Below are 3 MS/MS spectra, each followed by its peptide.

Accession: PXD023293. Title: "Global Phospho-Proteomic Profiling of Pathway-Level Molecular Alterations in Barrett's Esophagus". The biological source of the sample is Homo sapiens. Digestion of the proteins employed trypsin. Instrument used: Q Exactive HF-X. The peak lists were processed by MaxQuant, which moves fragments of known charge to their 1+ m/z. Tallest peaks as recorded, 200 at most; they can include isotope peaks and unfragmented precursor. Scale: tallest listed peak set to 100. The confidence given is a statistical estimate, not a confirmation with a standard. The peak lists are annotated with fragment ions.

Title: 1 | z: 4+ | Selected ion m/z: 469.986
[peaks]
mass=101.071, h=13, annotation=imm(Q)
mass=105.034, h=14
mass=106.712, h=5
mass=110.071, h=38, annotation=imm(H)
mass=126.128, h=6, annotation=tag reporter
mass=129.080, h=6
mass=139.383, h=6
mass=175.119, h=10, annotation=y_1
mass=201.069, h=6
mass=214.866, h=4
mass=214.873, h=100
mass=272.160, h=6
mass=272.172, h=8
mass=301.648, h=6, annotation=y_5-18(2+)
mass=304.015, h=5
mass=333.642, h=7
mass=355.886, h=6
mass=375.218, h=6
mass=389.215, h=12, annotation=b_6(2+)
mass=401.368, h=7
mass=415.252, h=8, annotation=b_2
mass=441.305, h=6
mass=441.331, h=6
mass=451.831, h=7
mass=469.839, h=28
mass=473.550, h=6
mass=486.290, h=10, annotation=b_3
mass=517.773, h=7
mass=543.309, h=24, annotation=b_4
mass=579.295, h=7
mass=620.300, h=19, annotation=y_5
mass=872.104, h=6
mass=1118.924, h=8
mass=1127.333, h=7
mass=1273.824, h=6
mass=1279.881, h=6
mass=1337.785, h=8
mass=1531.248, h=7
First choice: (tmt)-GQAGPHQQSHQESTR
Confidence: high

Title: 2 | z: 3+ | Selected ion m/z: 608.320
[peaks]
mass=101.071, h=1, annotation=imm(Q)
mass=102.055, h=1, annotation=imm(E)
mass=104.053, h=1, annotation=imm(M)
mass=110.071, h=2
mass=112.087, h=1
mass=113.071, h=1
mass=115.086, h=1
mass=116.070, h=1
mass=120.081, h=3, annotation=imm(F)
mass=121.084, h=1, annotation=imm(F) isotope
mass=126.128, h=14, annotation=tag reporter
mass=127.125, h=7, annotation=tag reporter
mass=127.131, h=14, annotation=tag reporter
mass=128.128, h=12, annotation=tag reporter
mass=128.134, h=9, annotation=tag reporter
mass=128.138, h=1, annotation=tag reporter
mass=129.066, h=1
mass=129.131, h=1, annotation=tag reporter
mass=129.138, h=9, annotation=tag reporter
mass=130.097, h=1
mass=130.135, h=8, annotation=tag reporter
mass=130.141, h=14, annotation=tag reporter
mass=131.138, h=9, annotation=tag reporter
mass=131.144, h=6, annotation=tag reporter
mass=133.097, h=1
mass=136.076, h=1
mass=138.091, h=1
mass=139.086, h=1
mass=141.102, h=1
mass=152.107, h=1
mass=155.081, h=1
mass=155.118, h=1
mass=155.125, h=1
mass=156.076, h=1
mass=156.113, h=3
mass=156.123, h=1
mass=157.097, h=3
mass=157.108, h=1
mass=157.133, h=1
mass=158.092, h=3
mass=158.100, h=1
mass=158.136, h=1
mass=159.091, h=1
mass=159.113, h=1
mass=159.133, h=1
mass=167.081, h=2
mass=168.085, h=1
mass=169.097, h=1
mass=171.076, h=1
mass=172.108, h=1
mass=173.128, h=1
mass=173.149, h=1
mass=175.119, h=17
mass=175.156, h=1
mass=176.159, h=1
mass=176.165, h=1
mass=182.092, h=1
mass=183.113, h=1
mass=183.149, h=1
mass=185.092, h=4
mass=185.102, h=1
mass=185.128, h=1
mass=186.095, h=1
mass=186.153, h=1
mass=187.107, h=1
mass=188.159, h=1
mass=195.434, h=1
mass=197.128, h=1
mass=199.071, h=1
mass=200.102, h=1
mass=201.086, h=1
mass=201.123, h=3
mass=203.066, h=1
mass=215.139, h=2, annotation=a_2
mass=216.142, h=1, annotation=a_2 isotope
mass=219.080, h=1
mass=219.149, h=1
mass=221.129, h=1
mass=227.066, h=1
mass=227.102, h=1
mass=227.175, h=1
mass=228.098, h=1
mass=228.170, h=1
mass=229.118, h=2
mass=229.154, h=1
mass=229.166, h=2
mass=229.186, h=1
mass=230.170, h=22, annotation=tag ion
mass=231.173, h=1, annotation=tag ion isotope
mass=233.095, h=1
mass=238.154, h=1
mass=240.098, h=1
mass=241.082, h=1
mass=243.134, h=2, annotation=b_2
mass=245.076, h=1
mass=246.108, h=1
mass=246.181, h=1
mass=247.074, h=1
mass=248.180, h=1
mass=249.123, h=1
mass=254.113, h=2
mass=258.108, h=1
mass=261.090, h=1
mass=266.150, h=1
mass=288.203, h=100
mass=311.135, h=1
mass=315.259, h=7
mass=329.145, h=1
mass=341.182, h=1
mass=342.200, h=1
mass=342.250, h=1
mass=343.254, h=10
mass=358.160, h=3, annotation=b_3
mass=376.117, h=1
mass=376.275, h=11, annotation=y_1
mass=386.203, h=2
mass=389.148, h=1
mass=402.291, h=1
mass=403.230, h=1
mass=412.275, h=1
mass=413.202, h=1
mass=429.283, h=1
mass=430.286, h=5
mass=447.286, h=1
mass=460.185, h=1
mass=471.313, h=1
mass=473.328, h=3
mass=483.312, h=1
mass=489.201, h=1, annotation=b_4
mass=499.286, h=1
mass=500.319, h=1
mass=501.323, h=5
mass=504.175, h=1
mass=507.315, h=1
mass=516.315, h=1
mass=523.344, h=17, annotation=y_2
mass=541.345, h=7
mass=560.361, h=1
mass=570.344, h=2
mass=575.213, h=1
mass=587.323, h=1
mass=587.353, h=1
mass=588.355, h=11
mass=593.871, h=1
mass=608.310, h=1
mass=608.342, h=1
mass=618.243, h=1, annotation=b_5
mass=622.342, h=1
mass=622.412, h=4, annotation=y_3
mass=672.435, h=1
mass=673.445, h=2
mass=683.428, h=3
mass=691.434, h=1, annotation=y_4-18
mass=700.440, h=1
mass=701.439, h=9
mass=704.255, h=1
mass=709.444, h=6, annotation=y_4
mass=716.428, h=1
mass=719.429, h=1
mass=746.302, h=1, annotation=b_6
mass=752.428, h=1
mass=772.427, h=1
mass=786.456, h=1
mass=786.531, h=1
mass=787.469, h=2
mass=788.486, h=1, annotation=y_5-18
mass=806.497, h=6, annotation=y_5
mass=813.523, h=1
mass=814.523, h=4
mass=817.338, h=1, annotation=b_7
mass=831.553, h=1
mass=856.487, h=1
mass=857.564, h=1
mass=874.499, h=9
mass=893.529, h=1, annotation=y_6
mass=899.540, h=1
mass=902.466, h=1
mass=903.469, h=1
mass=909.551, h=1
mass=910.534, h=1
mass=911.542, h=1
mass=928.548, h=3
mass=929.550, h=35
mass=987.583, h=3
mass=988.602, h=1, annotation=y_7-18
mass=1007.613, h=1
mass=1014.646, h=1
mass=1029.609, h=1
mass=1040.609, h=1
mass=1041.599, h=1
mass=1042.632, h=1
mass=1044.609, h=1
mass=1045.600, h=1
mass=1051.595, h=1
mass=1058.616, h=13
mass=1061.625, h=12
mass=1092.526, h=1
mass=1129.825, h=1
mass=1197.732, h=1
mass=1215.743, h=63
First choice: LEDMEQALSPSVFK(tmt)
Confidence: high

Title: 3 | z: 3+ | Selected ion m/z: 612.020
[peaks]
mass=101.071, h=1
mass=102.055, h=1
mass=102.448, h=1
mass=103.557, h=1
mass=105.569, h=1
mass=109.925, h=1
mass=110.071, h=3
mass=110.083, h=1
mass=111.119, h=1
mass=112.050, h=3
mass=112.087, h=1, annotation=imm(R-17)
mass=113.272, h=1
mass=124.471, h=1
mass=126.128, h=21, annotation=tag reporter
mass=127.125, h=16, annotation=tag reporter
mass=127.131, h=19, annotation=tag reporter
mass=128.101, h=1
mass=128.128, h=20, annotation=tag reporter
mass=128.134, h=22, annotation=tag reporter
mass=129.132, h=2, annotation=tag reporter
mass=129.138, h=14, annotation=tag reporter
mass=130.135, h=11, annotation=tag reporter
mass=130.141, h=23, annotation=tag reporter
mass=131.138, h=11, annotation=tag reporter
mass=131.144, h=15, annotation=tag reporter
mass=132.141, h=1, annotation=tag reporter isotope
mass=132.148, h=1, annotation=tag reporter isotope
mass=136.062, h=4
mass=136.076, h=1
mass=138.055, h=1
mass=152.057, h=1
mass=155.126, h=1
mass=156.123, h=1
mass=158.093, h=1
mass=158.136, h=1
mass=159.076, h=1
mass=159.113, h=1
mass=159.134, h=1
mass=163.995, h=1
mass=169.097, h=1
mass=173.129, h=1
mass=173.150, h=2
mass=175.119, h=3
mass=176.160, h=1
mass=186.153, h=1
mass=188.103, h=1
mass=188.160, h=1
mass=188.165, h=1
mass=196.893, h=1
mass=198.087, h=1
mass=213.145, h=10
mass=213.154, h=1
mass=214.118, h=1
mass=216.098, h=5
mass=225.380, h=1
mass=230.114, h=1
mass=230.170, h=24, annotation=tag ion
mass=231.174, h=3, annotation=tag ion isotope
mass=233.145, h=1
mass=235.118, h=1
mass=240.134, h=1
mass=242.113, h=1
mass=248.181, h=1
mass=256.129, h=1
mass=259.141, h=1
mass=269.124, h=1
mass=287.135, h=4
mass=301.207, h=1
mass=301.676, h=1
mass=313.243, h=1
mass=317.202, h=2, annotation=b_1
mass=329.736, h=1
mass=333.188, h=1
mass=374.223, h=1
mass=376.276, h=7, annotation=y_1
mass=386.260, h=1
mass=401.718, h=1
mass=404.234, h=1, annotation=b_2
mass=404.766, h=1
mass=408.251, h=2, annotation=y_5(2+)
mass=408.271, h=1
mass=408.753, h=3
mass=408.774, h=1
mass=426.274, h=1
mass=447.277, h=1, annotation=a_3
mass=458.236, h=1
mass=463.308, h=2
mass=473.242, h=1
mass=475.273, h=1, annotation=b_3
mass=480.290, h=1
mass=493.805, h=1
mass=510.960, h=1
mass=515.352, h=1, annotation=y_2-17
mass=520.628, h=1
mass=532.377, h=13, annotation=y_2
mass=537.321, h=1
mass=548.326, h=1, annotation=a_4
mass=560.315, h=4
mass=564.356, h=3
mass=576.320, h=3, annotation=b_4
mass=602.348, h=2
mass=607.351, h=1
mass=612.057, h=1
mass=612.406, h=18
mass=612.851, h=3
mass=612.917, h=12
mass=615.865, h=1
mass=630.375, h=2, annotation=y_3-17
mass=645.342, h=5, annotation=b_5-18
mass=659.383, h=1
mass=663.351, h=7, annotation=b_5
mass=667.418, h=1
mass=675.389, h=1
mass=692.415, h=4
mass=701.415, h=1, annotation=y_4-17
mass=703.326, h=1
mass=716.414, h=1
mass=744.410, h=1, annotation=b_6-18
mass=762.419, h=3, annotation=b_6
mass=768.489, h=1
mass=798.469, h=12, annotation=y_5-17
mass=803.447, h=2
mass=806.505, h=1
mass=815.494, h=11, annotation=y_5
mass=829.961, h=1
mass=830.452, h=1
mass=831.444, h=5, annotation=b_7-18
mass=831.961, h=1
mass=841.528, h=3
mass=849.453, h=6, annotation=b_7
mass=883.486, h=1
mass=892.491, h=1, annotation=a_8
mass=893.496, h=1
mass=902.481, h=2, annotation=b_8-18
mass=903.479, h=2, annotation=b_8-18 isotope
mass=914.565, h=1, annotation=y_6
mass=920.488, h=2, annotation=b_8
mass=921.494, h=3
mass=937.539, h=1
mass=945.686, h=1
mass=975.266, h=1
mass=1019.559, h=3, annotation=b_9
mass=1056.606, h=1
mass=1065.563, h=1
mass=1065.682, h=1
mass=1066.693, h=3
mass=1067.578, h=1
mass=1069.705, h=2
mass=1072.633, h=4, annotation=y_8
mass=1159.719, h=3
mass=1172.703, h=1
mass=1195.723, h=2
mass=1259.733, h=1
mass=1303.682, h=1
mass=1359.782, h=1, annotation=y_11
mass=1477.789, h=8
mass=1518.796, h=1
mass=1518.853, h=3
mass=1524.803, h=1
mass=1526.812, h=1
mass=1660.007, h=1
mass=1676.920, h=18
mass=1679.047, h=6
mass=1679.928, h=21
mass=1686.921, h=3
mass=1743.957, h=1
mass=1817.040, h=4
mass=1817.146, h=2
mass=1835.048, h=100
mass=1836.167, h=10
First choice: (tmt)-SSATSVSAVPADRK(tmt)
Confidence: very high